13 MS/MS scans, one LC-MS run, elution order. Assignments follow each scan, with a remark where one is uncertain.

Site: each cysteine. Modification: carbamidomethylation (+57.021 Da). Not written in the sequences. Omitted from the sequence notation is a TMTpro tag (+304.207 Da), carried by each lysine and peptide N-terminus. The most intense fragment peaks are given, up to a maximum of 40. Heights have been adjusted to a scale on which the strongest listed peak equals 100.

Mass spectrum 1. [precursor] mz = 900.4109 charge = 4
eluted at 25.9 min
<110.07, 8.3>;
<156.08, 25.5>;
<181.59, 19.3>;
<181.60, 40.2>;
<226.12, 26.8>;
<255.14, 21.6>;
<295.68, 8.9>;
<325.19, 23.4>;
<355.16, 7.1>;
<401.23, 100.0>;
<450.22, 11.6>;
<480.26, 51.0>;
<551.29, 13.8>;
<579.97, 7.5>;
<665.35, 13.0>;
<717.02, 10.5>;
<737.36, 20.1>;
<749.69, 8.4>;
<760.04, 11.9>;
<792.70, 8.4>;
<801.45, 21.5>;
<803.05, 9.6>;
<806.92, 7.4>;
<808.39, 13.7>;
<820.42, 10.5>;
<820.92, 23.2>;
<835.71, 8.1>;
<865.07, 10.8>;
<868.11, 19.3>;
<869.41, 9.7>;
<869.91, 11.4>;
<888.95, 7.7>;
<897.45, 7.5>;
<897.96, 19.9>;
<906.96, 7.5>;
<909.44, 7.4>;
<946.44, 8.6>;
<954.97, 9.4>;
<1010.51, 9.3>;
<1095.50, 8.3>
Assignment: ERQT[+79.9663]PERPTEEPGPQEEEGETAGEAPQVH
P(correct): 0.90
Peaks accounted for:
- immonium H, 110.07
- y1, 156.08
- internal PQ, 226.12
- y2, 255.14
- b2 2+, 295.68
- internal PQV, 325.19
- internal PQE, 355.16
- b4-H3PO4 2+, 401.23
- b4 2+, 450.22
- y4, 480.26
- y5, 551.29
- y7, 737.36
- b4-H3PO4, 801.45
- y8, 808.39
- b11-H3PO4 2+, 820.42
- b11 2+, 869.41
- b11 2+ 13C, 869.91
- b13-H3PO4 2+, 897.45
- y9, 909.44
- b13 2+, 946.44
- y11, 1095.50

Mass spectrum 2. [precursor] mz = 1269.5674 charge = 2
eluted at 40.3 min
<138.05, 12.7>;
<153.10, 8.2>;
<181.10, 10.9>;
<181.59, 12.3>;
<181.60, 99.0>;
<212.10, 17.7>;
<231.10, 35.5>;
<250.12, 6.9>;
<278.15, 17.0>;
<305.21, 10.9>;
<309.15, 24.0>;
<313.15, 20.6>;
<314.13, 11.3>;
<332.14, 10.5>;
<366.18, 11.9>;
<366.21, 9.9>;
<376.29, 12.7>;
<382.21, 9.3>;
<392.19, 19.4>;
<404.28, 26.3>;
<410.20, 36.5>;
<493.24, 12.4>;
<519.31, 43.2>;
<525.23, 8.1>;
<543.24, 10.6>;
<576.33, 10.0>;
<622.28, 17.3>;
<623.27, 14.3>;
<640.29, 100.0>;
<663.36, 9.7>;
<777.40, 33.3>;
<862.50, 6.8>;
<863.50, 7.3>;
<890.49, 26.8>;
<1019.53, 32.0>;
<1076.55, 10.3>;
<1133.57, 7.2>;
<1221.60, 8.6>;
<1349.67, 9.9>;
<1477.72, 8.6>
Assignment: VDGSNLEGGSQQGPST[+79.9663]PPNTPD
P(correct): 0.55
Close rivals: VDGSNLEGGSQQGPS[+79.9663]TPPNTPD (0.30); VDGSNLEGGS[+79.9663]QQGPSTPPNTPD (0.10)
Peaks accounted for under the best match:
- internal PN, 212.10
- y2, 231.10
- intact tag, 305.21
- internal PPN, 309.15
- internal PNT, 313.15
- y3-H2O, 314.13
- y3, 332.14
- a1, 376.29
- b1, 404.28
- internal PPNT, 410.20
- b2, 519.31
- y5-H2O, 525.23
- y5, 543.24
- b3, 576.33
- y6-H2O, 622.28
- y6-NH3, 623.27
- y6, 640.29
- b4, 663.36
- b5, 777.40
- a6, 862.50
- a6 13C, 863.50
- b6, 890.49
- b7, 1019.53
- b8, 1076.55
- b9, 1133.57

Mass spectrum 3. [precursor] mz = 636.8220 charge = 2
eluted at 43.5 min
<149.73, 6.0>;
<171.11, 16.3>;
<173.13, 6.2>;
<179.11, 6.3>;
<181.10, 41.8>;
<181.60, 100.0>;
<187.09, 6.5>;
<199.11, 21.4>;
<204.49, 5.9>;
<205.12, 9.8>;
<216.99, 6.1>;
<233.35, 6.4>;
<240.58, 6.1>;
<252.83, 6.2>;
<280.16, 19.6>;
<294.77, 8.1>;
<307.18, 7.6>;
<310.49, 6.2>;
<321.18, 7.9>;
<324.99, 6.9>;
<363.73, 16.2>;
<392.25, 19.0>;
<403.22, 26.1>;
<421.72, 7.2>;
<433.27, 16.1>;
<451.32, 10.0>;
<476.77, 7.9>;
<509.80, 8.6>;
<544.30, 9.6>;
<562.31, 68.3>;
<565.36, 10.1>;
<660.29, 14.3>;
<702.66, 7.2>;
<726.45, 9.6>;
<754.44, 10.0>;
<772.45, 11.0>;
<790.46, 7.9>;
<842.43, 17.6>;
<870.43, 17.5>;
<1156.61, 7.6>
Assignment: SST[+79.9663]PLPTVS
P(correct): 0.65
Close rivals: SS[+79.9663]TPLPTVS (0.30)
Peaks accounted for under the best match:
- y2, 205.12
- b1, 392.25
- y4, 403.22
- b3-H3PO4, 562.31
- b3, 660.29
- b5-H3PO4, 772.45
- a5, 842.43
- b5, 870.43

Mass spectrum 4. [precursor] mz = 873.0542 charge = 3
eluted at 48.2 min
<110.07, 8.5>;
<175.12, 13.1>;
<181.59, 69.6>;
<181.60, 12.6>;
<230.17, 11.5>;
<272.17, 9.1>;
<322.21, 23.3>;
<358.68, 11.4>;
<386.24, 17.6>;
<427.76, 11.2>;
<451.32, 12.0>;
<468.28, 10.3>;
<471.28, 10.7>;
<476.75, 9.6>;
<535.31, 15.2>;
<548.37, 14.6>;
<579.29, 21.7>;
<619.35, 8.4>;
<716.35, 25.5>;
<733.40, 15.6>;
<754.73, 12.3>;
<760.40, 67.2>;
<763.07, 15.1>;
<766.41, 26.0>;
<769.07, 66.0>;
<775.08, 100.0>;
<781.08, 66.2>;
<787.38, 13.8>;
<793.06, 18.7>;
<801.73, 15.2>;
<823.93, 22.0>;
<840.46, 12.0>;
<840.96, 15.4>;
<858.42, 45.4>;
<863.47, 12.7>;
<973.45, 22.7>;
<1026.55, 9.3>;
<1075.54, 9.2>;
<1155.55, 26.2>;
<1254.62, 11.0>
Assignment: RIS[+79.9663]QT[+79.9663]SQVS[+79.9663]IDAAHGYSPR
P(correct): 0.85
Close rivals: RIS[+79.9663]QTS[+79.9663]QVS[+79.9663]IDAAHGYSPR (0.15)
Peaks accounted for under the best match:
- immonium H, 110.07
- y1, 175.12
- y2, 272.17
- b3-H3PO4 2+, 322.21
- y6 2+, 358.68
- b4-H3PO4 2+, 386.24
- b5-H3PO4 2+, 476.75
- y5, 579.29
- y6, 716.35
- y7, 787.38
- y8, 858.42
- y9, 973.45
- y11-H3PO4, 1155.55
- y12-H3PO4, 1254.62

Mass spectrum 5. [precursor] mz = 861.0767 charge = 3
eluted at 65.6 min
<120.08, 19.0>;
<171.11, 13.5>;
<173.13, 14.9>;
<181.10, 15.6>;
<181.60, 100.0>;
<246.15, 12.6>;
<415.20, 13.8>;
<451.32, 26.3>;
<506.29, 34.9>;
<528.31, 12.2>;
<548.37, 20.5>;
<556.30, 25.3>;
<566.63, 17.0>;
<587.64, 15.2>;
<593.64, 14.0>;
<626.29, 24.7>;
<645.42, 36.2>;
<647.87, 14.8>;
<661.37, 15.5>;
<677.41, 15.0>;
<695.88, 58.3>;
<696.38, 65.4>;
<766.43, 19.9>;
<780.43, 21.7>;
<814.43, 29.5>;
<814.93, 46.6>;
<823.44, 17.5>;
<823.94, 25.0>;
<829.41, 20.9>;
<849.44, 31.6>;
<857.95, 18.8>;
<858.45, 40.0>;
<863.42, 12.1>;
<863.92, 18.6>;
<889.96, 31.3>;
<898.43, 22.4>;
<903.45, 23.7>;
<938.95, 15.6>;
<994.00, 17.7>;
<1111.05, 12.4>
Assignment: SNPSHQRPLS[+79.9663]PASCPTFSLN
P(correct): 0.90
Peaks accounted for:
- immonium F, 120.08
- y2, 246.15
- b2, 506.29
- b7 2+, 556.30
- b9 2+, 661.37
- b10-H3PO4 2+, 695.88
- b10-H3PO4 2+ 13C, 696.38
- b13-H3PO4 2+, 823.44
- b13-H3PO4 2+ 13C, 823.94
- b13-H2O 2+, 863.42
- b13-NH3 2+, 863.92
- b14-H3PO4 2+, 903.45

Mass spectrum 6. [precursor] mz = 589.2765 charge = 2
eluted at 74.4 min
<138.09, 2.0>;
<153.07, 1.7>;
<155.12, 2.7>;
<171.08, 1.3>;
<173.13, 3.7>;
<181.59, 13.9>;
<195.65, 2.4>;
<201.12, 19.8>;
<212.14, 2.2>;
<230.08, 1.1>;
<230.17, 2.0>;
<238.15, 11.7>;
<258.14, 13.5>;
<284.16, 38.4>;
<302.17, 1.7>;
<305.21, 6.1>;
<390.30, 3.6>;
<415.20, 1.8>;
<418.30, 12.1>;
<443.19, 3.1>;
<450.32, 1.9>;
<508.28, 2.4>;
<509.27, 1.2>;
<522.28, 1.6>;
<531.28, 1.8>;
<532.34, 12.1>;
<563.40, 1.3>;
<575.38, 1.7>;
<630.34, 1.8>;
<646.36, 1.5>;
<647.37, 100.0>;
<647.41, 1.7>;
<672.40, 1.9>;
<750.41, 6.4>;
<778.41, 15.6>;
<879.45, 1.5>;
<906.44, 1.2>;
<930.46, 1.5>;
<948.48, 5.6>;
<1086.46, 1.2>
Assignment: LNDMTS[+79.9663]I
P(correct): 0.99
Peaks accounted for:
- y2-H3PO4, 201.12
- internal ND, 230.08
- y3-H3PO4, 302.17
- intact tag, 305.21
- a1, 390.30
- b1, 418.30
- b2, 532.34
- b3-NH3, 630.34
- b3, 647.37
- a4, 750.41
- b4, 778.41
- b5, 879.45
- b6-H3PO4, 948.48

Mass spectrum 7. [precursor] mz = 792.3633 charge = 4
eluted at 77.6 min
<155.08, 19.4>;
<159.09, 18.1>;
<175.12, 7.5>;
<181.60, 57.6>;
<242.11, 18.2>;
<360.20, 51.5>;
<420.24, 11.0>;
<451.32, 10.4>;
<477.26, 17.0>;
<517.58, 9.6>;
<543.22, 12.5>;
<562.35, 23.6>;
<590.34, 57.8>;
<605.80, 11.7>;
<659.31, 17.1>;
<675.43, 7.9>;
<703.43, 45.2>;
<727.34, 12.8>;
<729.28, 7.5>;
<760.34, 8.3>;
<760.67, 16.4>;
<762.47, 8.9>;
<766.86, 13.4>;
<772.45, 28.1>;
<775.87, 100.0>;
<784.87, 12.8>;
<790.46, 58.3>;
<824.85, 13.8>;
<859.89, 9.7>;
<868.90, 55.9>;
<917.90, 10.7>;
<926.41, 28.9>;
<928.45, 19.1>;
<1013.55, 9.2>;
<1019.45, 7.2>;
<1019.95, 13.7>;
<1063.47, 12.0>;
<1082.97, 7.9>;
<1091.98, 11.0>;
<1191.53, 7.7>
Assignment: DGLLSPGSWN[+0.9840]GEPGGEGS[+79.9663]RPATPSDGAGR
P(correct): 0.90
Peaks accounted for:
- internal PG, 155.08
- immonium W, 159.09
- y1, 175.12
- internal SPG, 242.11
- y4, 360.20
- b1, 420.24
- b2, 477.26
- internal PGSWN[+0.9840], 543.22
- a3, 562.35
- b3, 590.34
- y13-H3PO4 2+, 605.80
- y7, 659.31
- a4, 675.43
- b4, 703.43
- y16-H3PO4 2+, 727.34
- a5, 762.47
- b5-H2O, 772.45
- y17-H3PO4 2+, 775.87
- b5, 790.46
- y17 2+, 824.85
- y19-H3PO4 2+, 868.90
- y20-H3PO4 2+, 926.41
- y10, 928.45
- b8-H2O, 1013.55
- y21-H3PO4 2+, 1019.45
- y21-H3PO4 2+ 13C, 1019.95

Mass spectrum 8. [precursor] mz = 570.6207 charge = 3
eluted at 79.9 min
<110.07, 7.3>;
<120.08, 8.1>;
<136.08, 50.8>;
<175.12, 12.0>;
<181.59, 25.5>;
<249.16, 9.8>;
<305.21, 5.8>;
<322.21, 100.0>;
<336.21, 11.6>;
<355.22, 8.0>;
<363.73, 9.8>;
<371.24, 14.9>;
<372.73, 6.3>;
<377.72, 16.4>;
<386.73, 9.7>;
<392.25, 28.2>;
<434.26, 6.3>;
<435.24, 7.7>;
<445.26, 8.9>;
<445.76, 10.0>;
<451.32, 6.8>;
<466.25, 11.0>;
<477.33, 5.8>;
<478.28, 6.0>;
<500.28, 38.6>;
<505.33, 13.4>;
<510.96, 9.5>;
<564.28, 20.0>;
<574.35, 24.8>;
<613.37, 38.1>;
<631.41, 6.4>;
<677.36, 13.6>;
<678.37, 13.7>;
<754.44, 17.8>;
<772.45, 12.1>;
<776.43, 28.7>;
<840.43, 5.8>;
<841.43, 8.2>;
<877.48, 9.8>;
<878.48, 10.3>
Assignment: SLS[+79.9663]PTYIELM[+15.9949]R
P(correct): 0.98
Peaks accounted for:
- immonium Y, 136.08
- y1, 175.12
- intact tag, 305.21
- y3-CH4SO, 371.24
- b1, 392.25
- y3, 435.24
- a2, 477.33
- y4-CH4SO, 500.28
- b2, 505.33
- y4, 564.28
- b3-H3PO4, 574.35
- y5-CH4SO, 613.37
- y5, 677.36
- b5-H3PO4, 772.45
- y6-CH4SO, 776.43
- y6, 840.43
- y7-CH4SO, 877.48
- y7-CH4SO 13C, 878.48

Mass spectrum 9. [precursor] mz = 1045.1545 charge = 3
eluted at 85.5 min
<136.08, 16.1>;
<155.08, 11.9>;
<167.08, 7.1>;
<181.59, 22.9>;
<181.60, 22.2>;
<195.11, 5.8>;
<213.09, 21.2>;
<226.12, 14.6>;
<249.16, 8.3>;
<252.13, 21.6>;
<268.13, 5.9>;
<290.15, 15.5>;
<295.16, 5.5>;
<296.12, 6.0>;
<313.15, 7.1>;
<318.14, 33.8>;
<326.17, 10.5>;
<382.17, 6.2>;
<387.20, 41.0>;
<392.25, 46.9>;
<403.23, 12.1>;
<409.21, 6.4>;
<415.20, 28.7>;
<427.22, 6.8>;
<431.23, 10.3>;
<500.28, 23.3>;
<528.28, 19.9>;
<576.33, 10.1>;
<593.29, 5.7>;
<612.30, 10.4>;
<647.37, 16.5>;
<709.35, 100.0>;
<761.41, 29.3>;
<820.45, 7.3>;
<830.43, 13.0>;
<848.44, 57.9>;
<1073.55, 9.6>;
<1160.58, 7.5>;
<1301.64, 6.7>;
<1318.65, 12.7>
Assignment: SPSANSPQSSAVS[+79.9663]PTPDITSEPPGYIY
P(correct): 0.50
Close rivals: SPSANSPQSSAVSPT[+79.9663]PDITSEPPGYIY (0.25); SPSANSPQSSAVSPTPDITS[+79.9663]EPPGYIY (0.10); SPSANSPQSSAVSPTPDIT[+79.9663]SEPPGYIY (0.05)
Peaks accounted for under the best match:
- immonium Y, 136.08
- internal PG, 155.08
- internal PP, 195.11
- internal PD, 213.09
- internal PQ, 226.12
- internal PPG, 252.13
- y2, 295.16
- internal SPQ, 313.15
- internal PGY, 318.14
- internal PDI, 326.17
- b1, 392.25
- internal PPGY, 415.20
- internal TPDI, 427.22
- internal PGYI, 431.23
- internal PPGYI, 528.28
- b3, 576.33
- y5, 612.30
- b4, 647.37
- y6, 709.35
- b5, 761.41
- a6, 820.45
- b6-H2O, 830.43
- b6, 848.44
- b8, 1073.55
- b9, 1160.58
- b11, 1318.65

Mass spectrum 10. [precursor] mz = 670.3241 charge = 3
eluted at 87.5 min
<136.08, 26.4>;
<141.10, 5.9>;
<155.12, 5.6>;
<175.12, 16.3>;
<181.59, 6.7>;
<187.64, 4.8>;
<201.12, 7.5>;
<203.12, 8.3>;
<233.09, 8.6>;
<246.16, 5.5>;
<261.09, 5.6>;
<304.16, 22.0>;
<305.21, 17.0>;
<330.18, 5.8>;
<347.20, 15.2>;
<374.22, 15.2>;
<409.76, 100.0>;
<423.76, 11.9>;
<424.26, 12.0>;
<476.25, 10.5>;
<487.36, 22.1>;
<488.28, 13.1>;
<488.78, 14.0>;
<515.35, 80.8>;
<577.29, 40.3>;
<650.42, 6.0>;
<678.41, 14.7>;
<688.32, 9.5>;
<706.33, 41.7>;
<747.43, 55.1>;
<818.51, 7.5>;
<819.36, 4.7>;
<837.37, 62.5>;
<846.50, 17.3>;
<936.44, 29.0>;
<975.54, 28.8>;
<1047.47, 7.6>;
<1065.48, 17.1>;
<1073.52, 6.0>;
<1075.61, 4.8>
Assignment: PLYS[+79.9663]VEVMETETAR
P(correct): 0.99
Peaks accounted for:
- immonium Y, 136.08
- y1, 175.12
- y2, 246.16
- internal ME, 261.09
- intact tag, 305.21
- y3-NH3, 330.18
- y3, 347.20
- y4, 476.25
- a2, 487.36
- b2, 515.35
- y5, 577.29
- a3, 650.42
- b3, 678.41
- y6-H2O, 688.32
- y6, 706.33
- b4-H3PO4, 747.43
- y7-H2O, 819.36
- y7, 837.37
- b5-H3PO4, 846.50
- y8, 936.44
- b6-H3PO4, 975.54
- y9-H2O, 1047.47
- y9, 1065.48
- b6, 1073.52

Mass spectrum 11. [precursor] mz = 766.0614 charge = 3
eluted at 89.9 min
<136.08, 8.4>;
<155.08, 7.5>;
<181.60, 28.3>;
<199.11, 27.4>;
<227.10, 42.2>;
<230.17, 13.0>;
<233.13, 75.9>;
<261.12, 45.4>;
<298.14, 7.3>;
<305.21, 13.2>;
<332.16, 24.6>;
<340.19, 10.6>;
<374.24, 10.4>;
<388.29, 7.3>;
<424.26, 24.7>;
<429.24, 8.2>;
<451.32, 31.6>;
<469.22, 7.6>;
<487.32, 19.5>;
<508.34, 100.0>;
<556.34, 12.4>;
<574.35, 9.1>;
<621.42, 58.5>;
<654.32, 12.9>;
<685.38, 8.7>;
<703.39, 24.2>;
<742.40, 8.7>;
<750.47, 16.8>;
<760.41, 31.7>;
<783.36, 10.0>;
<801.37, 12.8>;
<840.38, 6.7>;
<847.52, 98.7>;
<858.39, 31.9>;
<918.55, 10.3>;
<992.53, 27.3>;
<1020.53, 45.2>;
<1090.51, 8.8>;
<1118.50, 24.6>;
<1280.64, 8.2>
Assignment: S[+79.9663]LSEGPYPYAPELGK
P(correct): 0.99
Peaks accounted for:
- immonium Y, 136.08
- internal GP, 155.08
- internal PE-CO, 199.11
- internal PE, 227.10
- internal PY-CO, 233.13
- internal PY, 261.12
- internal APE, 298.14
- intact tag, 305.21
- internal PYA, 332.16
- internal PEL, 340.19
- y5 2+, 424.26
- y1, 451.32
- b2-H3PO4, 487.32
- y2, 508.34
- b3-H3PO4, 574.35
- y3, 621.42
- b3-H2O, 654.32
- b4-H3PO4, 703.39
- y4, 750.47
- b5-H3PO4, 760.41
- b4-H2O, 783.36
- b4, 801.37
- b5-H2O, 840.38
- y5, 847.52
- b5, 858.39
- y6, 918.55
- b7-H3PO4, 1020.53
- a7, 1090.51
- b7, 1118.50
- b9-H3PO4, 1280.64

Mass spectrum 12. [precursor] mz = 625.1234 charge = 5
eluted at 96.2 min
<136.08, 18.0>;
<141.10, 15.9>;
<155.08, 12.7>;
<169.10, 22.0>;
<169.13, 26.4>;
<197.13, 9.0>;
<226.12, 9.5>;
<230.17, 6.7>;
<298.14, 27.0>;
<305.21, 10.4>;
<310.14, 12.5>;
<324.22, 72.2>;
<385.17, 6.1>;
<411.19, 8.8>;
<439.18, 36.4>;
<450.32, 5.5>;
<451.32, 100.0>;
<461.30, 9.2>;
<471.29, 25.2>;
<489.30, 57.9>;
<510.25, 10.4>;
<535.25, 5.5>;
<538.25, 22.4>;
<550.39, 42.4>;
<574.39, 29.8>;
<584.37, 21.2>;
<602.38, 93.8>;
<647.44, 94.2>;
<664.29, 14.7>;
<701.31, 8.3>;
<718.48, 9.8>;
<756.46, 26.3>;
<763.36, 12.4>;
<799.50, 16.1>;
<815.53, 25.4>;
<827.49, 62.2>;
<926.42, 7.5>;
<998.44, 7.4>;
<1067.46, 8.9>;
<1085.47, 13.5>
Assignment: PSLPGAPPDEVYLSDS[+79.9663]PAEPAPVK
P(correct): 0.70
Close rivals: PSLPGAPPDEVYLS[+79.9663]DSPAEPAPVK (0.15)
Peaks accounted for under the best match:
- immonium Y, 136.08
- internal AP-CO, 141.10
- internal PG, 155.08
- internal AP, 169.10
- internal PV-CO, 169.13
- internal PV, 197.13
- internal PGA, 226.12
- internal PAE, 298.14
- intact tag, 305.21
- internal PPD, 310.14
- y3 2+, 324.22
- internal PPDE, 439.18
- y1, 451.32
- a2, 461.30
- b2-H2O, 471.29
- b2, 489.30
- internal PGAPPD, 535.25
- internal PPDEV, 538.25
- y2, 550.39
- a3, 574.39
- b3-H2O, 584.37
- b3, 602.38
- y3, 647.44
- internal PPDEVY, 701.31
- y4, 718.48
- b5, 756.46
- a6, 799.50
- y5, 815.53
- b6, 827.49

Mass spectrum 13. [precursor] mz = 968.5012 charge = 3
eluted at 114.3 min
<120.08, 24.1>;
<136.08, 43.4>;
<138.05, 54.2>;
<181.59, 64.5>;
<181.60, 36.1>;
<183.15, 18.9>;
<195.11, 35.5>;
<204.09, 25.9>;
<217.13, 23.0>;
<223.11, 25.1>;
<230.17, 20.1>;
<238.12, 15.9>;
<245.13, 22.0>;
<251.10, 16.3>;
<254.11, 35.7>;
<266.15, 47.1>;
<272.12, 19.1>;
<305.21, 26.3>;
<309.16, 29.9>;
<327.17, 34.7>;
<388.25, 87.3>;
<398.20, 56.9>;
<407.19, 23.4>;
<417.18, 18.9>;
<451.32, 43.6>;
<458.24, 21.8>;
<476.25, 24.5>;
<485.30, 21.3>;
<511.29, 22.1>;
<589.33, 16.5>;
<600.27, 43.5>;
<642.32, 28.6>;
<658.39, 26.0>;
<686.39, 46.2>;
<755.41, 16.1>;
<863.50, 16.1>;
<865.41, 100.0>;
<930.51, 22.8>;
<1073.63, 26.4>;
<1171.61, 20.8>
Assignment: TPPPPS[+79.9663]PLPFPTQAILPPAPSSYF
P(correct): 0.45
Close rivals: T[+79.9663]PPPPSPLPFPTQAILPPAPSSYF (0.15)
Peaks accounted for under the best match:
- immonium F, 120.08
- immonium Y, 136.08
- internal PSS-H2O, 254.11
- internal PPA, 266.15
- internal PSS, 272.12
- intact tag, 305.21
- internal PTQ-H2O, 309.16
- internal PTQ, 327.17
- internal PTQA, 398.20
- b2-H2O, 485.30
- internal PTQAI, 511.29
- y5, 600.27
- internal PFPTQA, 642.32
- b6-H3PO4, 863.50
- y8, 865.41
- b8-H3PO4, 1073.63
- b8, 1171.61

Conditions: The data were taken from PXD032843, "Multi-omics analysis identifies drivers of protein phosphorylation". The sample under study is from Mus musculus. The sample: strain: Collaborative Cross strains (mixed in multiplex); material: heart; treatment: fasted 6 hours; extract: Fe-NTA phosphopeptide enrichment; multiplexed samples: male and female mice of 58 Collaborative Cross strains plus pooled reference. Proteolysis: trypsin. The experiment used HCD for fragmentation.